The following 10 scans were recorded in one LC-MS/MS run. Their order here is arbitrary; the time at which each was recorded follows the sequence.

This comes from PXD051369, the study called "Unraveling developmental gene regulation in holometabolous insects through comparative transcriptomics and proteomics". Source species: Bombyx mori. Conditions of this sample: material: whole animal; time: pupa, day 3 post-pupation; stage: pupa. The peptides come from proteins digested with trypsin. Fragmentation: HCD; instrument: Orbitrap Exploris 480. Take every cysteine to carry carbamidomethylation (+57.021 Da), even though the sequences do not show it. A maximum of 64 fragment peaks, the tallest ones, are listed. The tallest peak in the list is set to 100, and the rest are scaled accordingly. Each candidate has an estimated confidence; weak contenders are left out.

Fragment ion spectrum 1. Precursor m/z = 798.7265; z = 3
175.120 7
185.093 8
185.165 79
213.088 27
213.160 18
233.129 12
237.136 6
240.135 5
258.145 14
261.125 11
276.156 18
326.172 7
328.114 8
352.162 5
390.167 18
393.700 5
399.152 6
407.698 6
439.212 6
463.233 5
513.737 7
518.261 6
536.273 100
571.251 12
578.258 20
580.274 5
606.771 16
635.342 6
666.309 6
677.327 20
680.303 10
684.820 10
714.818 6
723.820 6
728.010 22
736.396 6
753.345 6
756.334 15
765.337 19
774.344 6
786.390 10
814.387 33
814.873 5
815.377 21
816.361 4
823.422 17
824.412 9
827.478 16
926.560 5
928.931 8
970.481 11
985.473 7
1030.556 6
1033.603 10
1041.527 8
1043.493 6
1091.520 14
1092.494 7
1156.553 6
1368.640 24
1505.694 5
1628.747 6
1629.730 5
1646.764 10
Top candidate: LVPDLHDVHPDDAFSTVPYEK
P(correct): 99%
Annotated peaks:
175.120 7 n/a
185.093 8 int PD-CO
185.165 79 a2
213.088 27 int PD
213.160 18 b2
233.129 12 int PY-CO
237.136 6 int VH
240.135 5 n/a
258.145 14 y2-H2O
261.125 11 int PY
276.156 18 y2
326.172 7 int PDL
328.114 8 int PDD
352.162 5 int HDV
390.167 18 int PYE
393.700 5 n/a
399.152 6 int PDDA
407.698 6 n/a
439.212 6 n/a
463.233 5 int PDLH
513.737 7 n/a
518.261 6 y4-H2O
536.273 100 y4
571.251 12 n/a
578.258 20 int PDLHD
580.274 5 n/a
606.771 16 n/a
635.342 6 y5
666.309 6 n/a
677.327 20 b12^2+
680.303 10 n/a
684.820 10 y12^2+
714.818 6 n/a
723.820 6 n/a
728.010 22 y19^3+
736.396 6 y6
753.345 6 y13^2+
756.334 15 n/a
765.337 19 n/a
774.344 6 n/a
786.390 10 b14^2+
814.387 33 n/a
814.873 5 n/a
815.377 21 n/a
816.361 4 n/a
823.422 17 y7
824.412 9 n/a
827.478 16 n/a
926.560 5 n/a
928.931 8 y16^2+
970.481 11 y8
985.473 7 y17^2+
1030.556 6 n/a
1033.603 10 n/a
1041.527 8 y9
1043.493 6 n/a
1091.520 14 y19^2+
1092.494 7 n/a
1156.553 6 y10
1368.640 24 y12
1505.694 5 y13
1628.747 6 n/a
1629.730 5 n/a
1646.764 10 n/a
Elution time: 86.4 minutes

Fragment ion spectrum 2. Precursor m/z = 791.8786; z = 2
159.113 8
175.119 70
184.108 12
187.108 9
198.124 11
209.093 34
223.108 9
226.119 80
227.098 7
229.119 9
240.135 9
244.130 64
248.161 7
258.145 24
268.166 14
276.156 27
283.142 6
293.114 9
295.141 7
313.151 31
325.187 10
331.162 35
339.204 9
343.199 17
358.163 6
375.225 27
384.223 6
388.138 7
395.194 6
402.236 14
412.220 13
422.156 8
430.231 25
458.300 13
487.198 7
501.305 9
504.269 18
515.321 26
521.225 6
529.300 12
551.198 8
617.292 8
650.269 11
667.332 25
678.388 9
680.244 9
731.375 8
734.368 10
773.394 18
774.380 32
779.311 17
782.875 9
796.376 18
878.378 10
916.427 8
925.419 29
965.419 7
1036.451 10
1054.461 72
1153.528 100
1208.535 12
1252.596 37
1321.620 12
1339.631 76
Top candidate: DKSVVEEEYEVEK
P(correct): 99%
Annotated peaks:
159.113 8 int SV-CO
175.119 70 n/a
184.108 12 n/a
187.108 9 int SV
198.124 11 n/a
209.093 34 n/a
223.108 9 n/a
226.119 80 b2-H2O
227.098 7 n/a
229.119 9 int VE
240.135 9 n/a
244.130 64 b2
248.161 7 n/a
258.145 24 y2-H2O
268.166 14 n/a
276.156 27 y2
283.142 6 n/a
293.114 9 int EY
295.141 7 n/a
313.151 31 b3-H2O
325.187 10 n/a
331.162 35 b3
339.204 9 n/a
343.199 17 n/a
358.163 6 int VEE
375.225 27 y3
384.223 6 n/a
388.138 7 int EEE
395.194 6 n/a
402.236 14 a4
412.220 13 b4-H2O
422.156 8 int EEY
430.231 25 b4
458.300 13 n/a
487.198 7 n/a
501.305 9 a5
504.269 18 y4
515.321 26 n/a
521.225 6 int EYEV
529.300 12 b5
551.198 8 int EEEY
617.292 8 n/a
650.269 11 n/a
667.332 25 y5
678.388 9 n/a
680.244 9 n/a
731.375 8 n/a
734.368 10 y12^2+
773.394 18 n/a
774.380 32 n/a
779.311 17 n/a
782.875 9 p-H2O^2+
796.376 18 y6
878.378 10 n/a
916.427 8 b8
925.419 29 y7
965.419 7 n/a
1036.451 10 y8-H2O
1054.461 72 y8
1153.528 100 y9
1208.535 12 b10
1252.596 37 y10
1321.620 12 y11-H2O
1339.631 76 y11
Elution time: 48.3 minutes

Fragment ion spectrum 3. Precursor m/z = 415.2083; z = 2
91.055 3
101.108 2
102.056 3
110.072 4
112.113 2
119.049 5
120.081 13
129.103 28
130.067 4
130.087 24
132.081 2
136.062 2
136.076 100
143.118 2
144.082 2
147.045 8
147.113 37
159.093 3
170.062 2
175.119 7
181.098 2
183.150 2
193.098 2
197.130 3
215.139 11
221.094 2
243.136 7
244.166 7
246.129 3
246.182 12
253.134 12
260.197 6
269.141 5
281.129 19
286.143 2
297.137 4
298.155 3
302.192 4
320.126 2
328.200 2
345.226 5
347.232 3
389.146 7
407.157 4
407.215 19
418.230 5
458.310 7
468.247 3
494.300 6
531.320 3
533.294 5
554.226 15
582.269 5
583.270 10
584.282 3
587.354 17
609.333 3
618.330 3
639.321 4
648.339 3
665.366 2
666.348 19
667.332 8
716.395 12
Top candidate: YGDFSIK
P(correct): 99%
Annotated peaks:
91.055 3 n/a
101.108 2 immonium K
102.056 3 n/a
110.072 4 n/a
112.113 2 n/a
119.049 5 n/a
120.081 13 immonium F
129.103 28 y1-H2O
130.067 4 n/a
130.087 24 y1-NH3
132.081 2 n/a
136.062 2 n/a
136.076 100 immonium Y
143.118 2 n/a
144.082 2 n/a
147.045 8 n/a
147.113 37 y1
159.093 3 n/a
170.062 2 n/a
175.119 7 n/a
181.098 2 n/a
183.150 2 n/a
193.098 2 a2
197.130 3 n/a
215.139 11 n/a
221.094 2 b2
243.136 7 n/a
244.166 7 n/a
246.129 3 n/a
246.182 12 n/a
253.134 12 n/a
260.197 6 y2
269.141 5 n/a
281.129 19 n/a
286.143 2 n/a
297.137 4 n/a
298.155 3 n/a
302.192 4 n/a
320.126 2 int GDF
328.200 2 n/a
345.226 5 n/a
347.232 3 y3
389.146 7 n/a
407.157 4 int GDFS
407.215 19 n/a
418.230 5 n/a
458.310 7 n/a
468.247 3 n/a
494.300 6 y4
531.320 3 n/a
533.294 5 n/a
554.226 15 n/a
582.269 5 n/a
583.270 10 n/a
584.282 3 n/a
587.354 17 n/a
609.333 3 y5
618.330 3 n/a
639.321 4 n/a
648.339 3 y6-H2O
665.366 2 n/a
666.348 19 y6
667.332 8 n/a
716.395 12 n/a
Elution time: 55.2 minutes

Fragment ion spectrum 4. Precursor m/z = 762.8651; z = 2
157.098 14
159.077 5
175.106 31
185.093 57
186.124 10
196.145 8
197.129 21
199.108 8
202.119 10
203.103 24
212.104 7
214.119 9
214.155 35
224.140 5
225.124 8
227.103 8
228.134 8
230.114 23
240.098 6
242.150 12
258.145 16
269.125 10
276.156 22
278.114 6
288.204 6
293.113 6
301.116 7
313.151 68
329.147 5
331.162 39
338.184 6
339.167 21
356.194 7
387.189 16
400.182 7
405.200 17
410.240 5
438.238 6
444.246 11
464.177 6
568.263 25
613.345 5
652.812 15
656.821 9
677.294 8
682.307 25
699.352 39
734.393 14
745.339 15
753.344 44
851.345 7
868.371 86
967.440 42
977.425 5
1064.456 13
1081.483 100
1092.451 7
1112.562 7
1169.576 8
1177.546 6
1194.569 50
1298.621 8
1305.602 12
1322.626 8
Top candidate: TTQINVDANYEEK
P(correct): 99%
Annotated peaks:
157.098 14 n/a
159.077 5 n/a
175.106 31 a2
185.093 57 b2-H2O
186.124 10 int NV-CO
196.145 8 n/a
197.129 21 n/a
199.108 8 n/a
202.119 10 int TQ-CO
203.103 24 b2
212.104 7 int TQ-H2O
214.119 9 int NV
214.155 35 int QI-CO
224.140 5 n/a
225.124 8 n/a
227.103 8 n/a
228.134 8 int IN
230.114 23 int TQ
240.098 6 n/a
242.150 12 int QI
258.145 16 y2-H2O
269.125 10 n/a
276.156 22 y2
278.114 6 int NY
288.204 6 n/a
293.113 6 int YE
301.116 7 int DAN
313.151 68 b3-H2O
329.147 5 int NVD
331.162 39 b3
338.184 6 n/a
339.167 21 n/a
356.194 7 int QIN
387.189 16 y3-H2O
400.182 7 int NVDA
405.200 17 y3
410.240 5 n/a
438.238 6 n/a
444.246 11 b4
464.177 6 int DANY
568.263 25 y4
613.345 5 n/a
652.812 15 y11-H2O^2+
656.821 9 n/a
677.294 8 n/a
682.307 25 y5
699.352 39 n/a
734.393 14 n/a
745.339 15 n/a
753.344 44 y6
851.345 7 y7-NH3
868.371 86 y7
967.440 42 y8
977.425 5 n/a
1064.456 13 y9-NH3
1081.483 100 y9
1092.451 7 n/a
1112.562 7 n/a
1169.576 8 n/a
1177.546 6 y10-NH3
1194.569 50 y10
1298.621 8 n/a
1305.602 12 y11-NH3
1322.626 8 y11
Elution time: 50.3 minutes

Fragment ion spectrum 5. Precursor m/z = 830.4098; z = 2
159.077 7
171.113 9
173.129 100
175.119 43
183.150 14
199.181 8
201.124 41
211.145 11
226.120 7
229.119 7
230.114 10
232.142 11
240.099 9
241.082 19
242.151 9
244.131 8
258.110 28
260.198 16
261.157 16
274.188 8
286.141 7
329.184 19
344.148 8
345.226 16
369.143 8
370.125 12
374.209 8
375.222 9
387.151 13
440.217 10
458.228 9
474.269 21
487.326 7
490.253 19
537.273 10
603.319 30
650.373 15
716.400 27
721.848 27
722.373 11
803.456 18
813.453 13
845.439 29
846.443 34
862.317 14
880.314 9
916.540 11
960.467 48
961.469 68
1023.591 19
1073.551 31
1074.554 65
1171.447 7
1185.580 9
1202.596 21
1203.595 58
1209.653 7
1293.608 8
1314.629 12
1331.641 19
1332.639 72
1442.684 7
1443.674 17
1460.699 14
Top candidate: SLQEELDELEEAVR
P(correct): 99%
Annotated peaks:
159.077 7 n/a
171.113 9 int AV
173.129 100 a2
175.119 43 y1
183.150 14 n/a
199.181 8 n/a
201.124 41 b2
211.145 11 n/a
226.120 7 n/a
229.119 7 int LD
230.114 10 int QE-CO
232.142 11 n/a
240.099 9 int QE-H2O
241.082 19 n/a
242.151 9 int LQ
244.131 8 n/a
258.110 28 int QE
260.198 16 n/a
261.157 16 n/a
274.188 8 y2
286.141 7 n/a
329.184 19 b3
344.148 8 n/a
345.226 16 y3
369.143 8 int QEE-H2O
370.125 12 n/a
374.209 8 n/a
375.222 9 n/a
387.151 13 int QEE
440.217 10 b4-H2O
458.228 9 b4
474.269 21 y4
487.326 7 n/a
490.253 19 n/a
537.273 10 n/a
603.319 30 n/a
650.373 15 n/a
716.400 27 y6
721.848 27 n/a
722.373 11 n/a
803.456 18 n/a
813.453 13 n/a
845.439 29 y7
846.443 34 n/a
862.317 14 n/a
880.314 9 n/a
916.540 11 n/a
960.467 48 y8
961.469 68 n/a
1023.591 19 n/a
1073.551 31 y9
1074.554 65 n/a
1171.447 7 n/a
1185.580 9 n/a
1202.596 21 y10
1203.595 58 n/a
1209.653 7 n/a
1293.608 8 n/a
1314.629 12 n/a
1331.641 19 y11
1332.639 72 n/a
1442.684 7 n/a
1443.674 17 n/a
1460.699 14 n/a
Elution time: 110.5 minutes

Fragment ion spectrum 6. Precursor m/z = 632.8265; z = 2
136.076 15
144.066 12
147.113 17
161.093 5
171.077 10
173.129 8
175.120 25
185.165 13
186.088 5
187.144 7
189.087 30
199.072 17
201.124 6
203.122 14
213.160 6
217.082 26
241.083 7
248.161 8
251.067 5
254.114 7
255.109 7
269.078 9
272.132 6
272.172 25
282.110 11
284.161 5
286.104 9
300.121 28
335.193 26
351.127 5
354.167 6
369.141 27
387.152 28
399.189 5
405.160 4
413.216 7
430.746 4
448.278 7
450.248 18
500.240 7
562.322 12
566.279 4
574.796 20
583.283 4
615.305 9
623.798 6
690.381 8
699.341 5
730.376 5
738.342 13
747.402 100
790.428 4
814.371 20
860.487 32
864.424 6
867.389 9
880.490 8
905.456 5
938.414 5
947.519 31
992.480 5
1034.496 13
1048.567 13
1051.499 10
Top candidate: DTTSIGQNISTK
P(correct): 99%
Annotated peaks:
136.076 15 n/a
144.066 12 n/a
147.113 17 y1
161.093 5 n/a
171.077 10 n/a
173.129 8 int SI-CO
175.120 25 n/a
185.165 13 n/a
186.088 5 int GQ
187.144 7 n/a
189.087 30 a2
199.072 17 b2-H2O
201.124 6 int SI
203.122 14 n/a
213.160 6 n/a
217.082 26 b2
241.083 7 n/a
248.161 8 y2
251.067 5 n/a
254.114 7 n/a
255.109 7 n/a
269.078 9 n/a
272.132 6 n/a
272.172 25 n/a
282.110 11 n/a
284.161 5 n/a
286.104 9 n/a
300.121 28 b3-H2O
335.193 26 y3
351.127 5 n/a
354.167 6 n/a
369.141 27 n/a
387.152 28 b4-H2O
399.189 5 n/a
405.160 4 b4
413.216 7 int IGQN
430.746 4 y8^2+
448.278 7 y4
450.248 18 n/a
500.240 7 b5-H2O
562.322 12 y5
566.279 4 n/a
574.796 20 n/a
583.283 4 n/a
615.305 9 n/a
623.798 6 n/a
690.381 8 y6
699.341 5 n/a
730.376 5 y7-NH3
738.342 13 n/a
747.402 100 y7
790.428 4 n/a
814.371 20 n/a
860.487 32 y8
864.424 6 n/a
867.389 9 n/a
880.490 8 n/a
905.456 5 n/a
938.414 5 n/a
947.519 31 y9
992.480 5 n/a
1034.496 13 n/a
1048.567 13 y10
1051.499 10 n/a
Elution time: 44.4 minutes

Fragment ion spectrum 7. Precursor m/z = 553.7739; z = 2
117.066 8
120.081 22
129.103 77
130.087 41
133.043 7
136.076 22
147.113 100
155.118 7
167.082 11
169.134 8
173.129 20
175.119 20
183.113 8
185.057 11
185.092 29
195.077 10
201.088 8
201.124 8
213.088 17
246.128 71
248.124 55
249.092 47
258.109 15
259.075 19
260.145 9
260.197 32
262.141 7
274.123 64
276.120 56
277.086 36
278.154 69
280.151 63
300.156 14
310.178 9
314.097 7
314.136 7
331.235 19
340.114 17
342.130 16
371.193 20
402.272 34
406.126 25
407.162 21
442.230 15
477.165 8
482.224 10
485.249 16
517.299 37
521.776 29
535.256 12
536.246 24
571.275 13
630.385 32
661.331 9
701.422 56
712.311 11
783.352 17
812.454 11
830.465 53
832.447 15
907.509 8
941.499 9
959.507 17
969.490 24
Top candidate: M[+15.9949]EEALDAAIK
P(correct): 99%
Annotated peaks:
117.066 8 n/a
120.081 22 n/a
129.103 77 y1-H2O
130.087 41 y1-NH3
133.043 7 n/a
136.076 22 n/a
147.113 100 y1
155.118 7 n/a
167.082 11 n/a
169.134 8 n/a
173.129 20 n/a
175.119 20 n/a
183.113 8 n/a
185.057 11 n/a
185.092 29 n/a
195.077 10 n/a
201.088 8 n/a
201.124 8 n/a
213.088 17 b2-CH4SO
246.128 71 n/a
248.124 55 n/a
249.092 47 a2
258.109 15 int DAA
259.075 19 b2-H2O
260.145 9 n/a
260.197 32 y2
262.141 7 n/a
274.123 64 n/a
276.120 56 n/a
277.086 36 b2
278.154 69 n/a
280.151 63 n/a
300.156 14 int ALD
310.178 9 n/a
314.097 7 n/a
314.136 7 n/a
331.235 19 y3
340.114 17 n/a
342.130 16 b3-CH4SO
371.193 20 int ALDA
402.272 34 y4
406.126 25 b3
407.162 21 n/a
442.230 15 n/a
477.165 8 b4
482.224 10 n/a
485.249 16 n/a
517.299 37 y5
521.776 29 p-CH4SO^2+
535.256 12 n/a
536.246 24 n/a
571.275 13 n/a
630.385 32 y6
661.331 9 n/a
701.422 56 y7
712.311 11 n/a
783.352 17 b8-CH4SO
812.454 11 y8-H2O
830.465 53 y8
832.447 15 n/a
907.509 8 n/a
941.499 9 y9-H2O
959.507 17 y9
969.490 24 n/a
Elution time: 52.5 minutes

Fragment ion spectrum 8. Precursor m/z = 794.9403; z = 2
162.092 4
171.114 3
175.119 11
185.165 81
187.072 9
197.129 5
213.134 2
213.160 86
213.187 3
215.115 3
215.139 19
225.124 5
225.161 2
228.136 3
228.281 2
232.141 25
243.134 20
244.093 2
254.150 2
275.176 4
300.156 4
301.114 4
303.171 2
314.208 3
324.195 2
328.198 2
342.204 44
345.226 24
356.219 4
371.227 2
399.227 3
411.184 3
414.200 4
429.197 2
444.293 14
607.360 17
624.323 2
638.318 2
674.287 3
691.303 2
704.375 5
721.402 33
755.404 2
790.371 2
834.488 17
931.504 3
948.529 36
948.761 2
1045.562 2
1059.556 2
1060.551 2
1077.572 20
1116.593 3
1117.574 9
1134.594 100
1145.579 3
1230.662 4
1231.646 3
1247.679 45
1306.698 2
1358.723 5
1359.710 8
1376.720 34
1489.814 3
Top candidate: VLELGENLNYVLGR
P(correct): 99%
Annotated peaks:
162.092 4 n/a
171.114 3 int LG
175.119 11 y1
185.165 81 a2
187.072 9 int GE
197.129 5 n/a
213.134 2 n/a
213.160 86 b2
213.187 3 n/a
215.115 3 y2-NH3
215.139 19 int LE-CO
225.124 5 int LE-H2O
225.161 2 n/a
228.136 3 int NL
228.281 2 n/a
232.141 25 y2
243.134 20 int LE
244.093 2 int EN
254.150 2 n/a
275.176 4 n/a
300.156 4 int ELG
301.114 4 int GEN
303.171 2 n/a
314.208 3 a3
324.195 2 b3-H2O
328.198 2 y3-NH3
342.204 44 b3
345.226 24 y3
356.219 4 int LEL
371.227 2 n/a
399.227 3 n/a
411.184 3 n/a
414.200 4 int LGEN
429.197 2 int ELGE
444.293 14 y4
607.360 17 y5
624.323 2 n/a
638.318 2 n/a
674.287 3 n/a
691.303 2 n/a
704.375 5 y6-NH3
721.402 33 y6
755.404 2 n/a
790.371 2 n/a
834.488 17 y7
931.504 3 y8-NH3
948.529 36 y8
948.761 2 n/a
1045.562 2 n/a
1059.556 2 y9-H2O
1060.551 2 y9-NH3
1077.572 20 y9
1116.593 3 y10-H2O
1117.574 9 y10-NH3
1134.594 100 y10
1145.579 3 b10
1230.662 4 y11-NH3
1231.646 3 n/a
1247.679 45 y11
1306.698 2 n/a
1358.723 5 y12-H2O
1359.710 8 n/a
1376.720 34 y12
1489.814 3 y13
Elution time: 104.9 minutes

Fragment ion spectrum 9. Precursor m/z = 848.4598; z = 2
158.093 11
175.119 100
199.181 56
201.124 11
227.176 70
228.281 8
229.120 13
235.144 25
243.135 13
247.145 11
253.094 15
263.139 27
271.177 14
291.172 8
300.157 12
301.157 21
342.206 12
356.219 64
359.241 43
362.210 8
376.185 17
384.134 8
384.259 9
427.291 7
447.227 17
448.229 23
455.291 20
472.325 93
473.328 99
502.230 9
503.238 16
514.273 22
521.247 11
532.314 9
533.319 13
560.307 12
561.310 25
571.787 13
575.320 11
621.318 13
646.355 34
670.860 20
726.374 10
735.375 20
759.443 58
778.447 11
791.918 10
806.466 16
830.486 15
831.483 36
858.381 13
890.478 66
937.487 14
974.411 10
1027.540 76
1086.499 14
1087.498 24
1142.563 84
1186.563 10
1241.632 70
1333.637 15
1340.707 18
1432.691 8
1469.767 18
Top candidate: LLEVVDHMLATDIAR
P(correct): 99%
Annotated peaks:
158.093 11 y1-NH3
175.119 100 y1
199.181 56 a2
201.124 11 int EV-CO
227.176 70 b2
228.281 8 n/a
229.120 13 int EV
235.144 25 n/a
243.135 13 int LE
247.145 11 n/a
253.094 15 int DH
263.139 27 n/a
271.177 14 n/a
291.172 8 n/a
300.157 12 int DIA
301.157 21 n/a
342.206 12 int LEV
356.219 64 b3
359.241 43 y3
362.210 8 n/a
376.185 17 n/a
384.134 8 int DHM
384.259 9 n/a
427.291 7 a4
447.227 17 n/a
448.229 23 n/a
455.291 20 b4
472.325 93 n/a
473.328 99 n/a
502.230 9 n/a
503.238 16 n/a
514.273 22 y9^2+
521.247 11 n/a
532.314 9 n/a
533.319 13 n/a
560.307 12 n/a
561.310 25 b10^2+
571.787 13 y10^2+
575.320 11 y5
621.318 13 y11^2+
646.355 34 y6
670.860 20 y12^2+
726.374 10 y13-H2O^2+
735.375 20 y13^2+
759.443 58 y7
778.447 11 n/a
791.918 10 y14^2+
806.466 16 n/a
830.486 15 n/a
831.483 36 n/a
858.381 13 n/a
890.478 66 y8
937.487 14 b8
974.411 10 n/a
1027.540 76 y9
1086.499 14 n/a
1087.498 24 n/a
1142.563 84 y10
1186.563 10 n/a
1241.632 70 y11
1333.637 15 n/a
1340.707 18 y12
1432.691 8 n/a
1469.767 18 y13
Elution time: 103.7 minutes

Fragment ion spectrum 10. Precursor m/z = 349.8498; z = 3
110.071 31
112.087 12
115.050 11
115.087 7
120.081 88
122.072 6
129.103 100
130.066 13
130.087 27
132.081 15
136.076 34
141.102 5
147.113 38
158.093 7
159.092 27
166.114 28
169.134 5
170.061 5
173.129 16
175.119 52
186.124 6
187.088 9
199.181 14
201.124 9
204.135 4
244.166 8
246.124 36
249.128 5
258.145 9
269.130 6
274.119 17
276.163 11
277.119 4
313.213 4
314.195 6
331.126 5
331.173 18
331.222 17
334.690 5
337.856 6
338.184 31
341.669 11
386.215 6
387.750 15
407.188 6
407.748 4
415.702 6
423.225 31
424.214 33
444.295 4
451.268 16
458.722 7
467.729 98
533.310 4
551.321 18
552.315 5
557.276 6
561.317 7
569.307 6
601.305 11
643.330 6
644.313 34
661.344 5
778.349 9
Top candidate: ISWSQDRR
P(correct): 99%
Annotated peaks:
110.071 31 n/a
112.087 12 immonium R-NH3
115.050 11 n/a
115.087 7 n/a
120.081 88 n/a
122.072 6 n/a
129.103 100 n/a
130.066 13 n/a
130.087 27 n/a
132.081 15 n/a
136.076 34 n/a
141.102 5 n/a
147.113 38 n/a
158.093 7 y1-NH3
159.092 27 immonium W
166.114 28 y2^2+
169.134 5 n/a
170.061 5 n/a
173.129 16 a2
175.119 52 y1
186.124 6 n/a
187.088 9 n/a
199.181 14 n/a
201.124 9 b2
204.135 4 n/a
244.166 8 n/a
246.124 36 n/a
249.128 5 n/a
258.145 9 n/a
269.130 6 n/a
274.119 17 n/a
276.163 11 n/a
277.119 4 n/a
313.213 4 y2-H2O
314.195 6 y2-NH3
331.126 5 int SQD
331.173 18 y5^2+
331.222 17 y2
334.690 5 n/a
337.856 6 n/a
338.184 31 n/a
341.669 11 n/a
386.215 6 n/a
387.750 15 n/a
407.188 6 n/a
407.748 4 n/a
415.702 6 y6-NH3^2+
423.225 31 n/a
424.214 33 y6^2+
444.295 4 n/a
451.268 16 n/a
458.722 7 y7-H2O^2+
467.729 98 y7^2+
533.310 4 n/a
551.321 18 n/a
552.315 5 n/a
557.276 6 y4-NH3
561.317 7 n/a
569.307 6 n/a
601.305 11 n/a
643.330 6 y5-H2O
644.313 34 y5-NH3
661.344 5 y5
778.349 9 n/a
Elution time: 34.5 minutes